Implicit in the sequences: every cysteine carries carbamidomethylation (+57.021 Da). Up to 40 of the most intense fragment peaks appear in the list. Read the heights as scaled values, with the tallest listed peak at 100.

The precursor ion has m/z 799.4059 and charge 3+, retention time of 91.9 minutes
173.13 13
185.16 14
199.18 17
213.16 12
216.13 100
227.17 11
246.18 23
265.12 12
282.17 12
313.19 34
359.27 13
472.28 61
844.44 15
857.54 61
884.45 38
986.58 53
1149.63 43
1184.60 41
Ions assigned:
| m/z | ion |
|---|---|
| 246.18 | y2 +VK |
| 359.27 | y3 +I |
| 857.54 | y8 |
| 986.58 | y9 +E |
| 1149.63 | y10 +Y |
| 313.19 | internal VNV |
Candidate: QKVYDFSDTYYESVNVVIVK (0.90)
Precursor mass error: +0.5 ppm
Matched intensity: 40%
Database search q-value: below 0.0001
Species: Streptococcus mutans
Precursor neutral mass: 2395.196 Da
Order taken from the database: Q1-Y10, S13-V17, V19-K20

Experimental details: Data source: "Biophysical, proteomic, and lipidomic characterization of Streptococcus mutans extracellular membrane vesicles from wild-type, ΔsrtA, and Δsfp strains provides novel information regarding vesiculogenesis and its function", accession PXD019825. The biological source of the sample is Streptococcus mutans serotype C. Conditions of this sample: material: cytoplasmic membrane; medium: Terleckyj defined medium; genotype: srtA deletion. Proteins were cut into peptides with trypsin. Instrument used: Q Exactive HF.